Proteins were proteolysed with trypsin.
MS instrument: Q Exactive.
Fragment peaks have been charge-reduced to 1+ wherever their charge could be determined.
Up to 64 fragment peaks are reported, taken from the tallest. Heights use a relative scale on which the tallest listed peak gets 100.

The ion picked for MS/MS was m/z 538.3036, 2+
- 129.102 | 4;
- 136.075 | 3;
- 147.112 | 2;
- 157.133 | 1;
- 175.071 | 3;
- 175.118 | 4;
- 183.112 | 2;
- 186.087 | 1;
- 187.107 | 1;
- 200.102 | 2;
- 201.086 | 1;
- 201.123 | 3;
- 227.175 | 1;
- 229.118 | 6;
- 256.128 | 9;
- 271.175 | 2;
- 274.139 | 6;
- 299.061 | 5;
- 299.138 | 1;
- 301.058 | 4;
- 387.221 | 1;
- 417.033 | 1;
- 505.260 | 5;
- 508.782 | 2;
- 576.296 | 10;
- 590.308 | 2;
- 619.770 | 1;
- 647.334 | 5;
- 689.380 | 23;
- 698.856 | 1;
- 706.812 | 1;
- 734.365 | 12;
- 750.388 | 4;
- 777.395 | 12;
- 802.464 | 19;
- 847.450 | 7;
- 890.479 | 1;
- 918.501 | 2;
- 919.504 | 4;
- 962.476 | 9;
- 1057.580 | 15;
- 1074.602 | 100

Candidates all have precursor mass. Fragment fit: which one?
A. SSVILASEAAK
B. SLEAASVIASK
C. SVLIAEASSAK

Answer: A, SSVILASEAAK. Counting the matched b and y ions gives 8 for A, 2 for B and 2 for C.

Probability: 0.99
Fragment ions:
689.380 → y7
802.464 → y8
576.296 → y6
256.128 → b3-H2O
274.139 → b3
505.260 → y5
129.102 → y1-H2O
201.123 → y2-NH3
175.071 → b2
147.112 → y1
271.175 → y3-H2O
387.221 → b4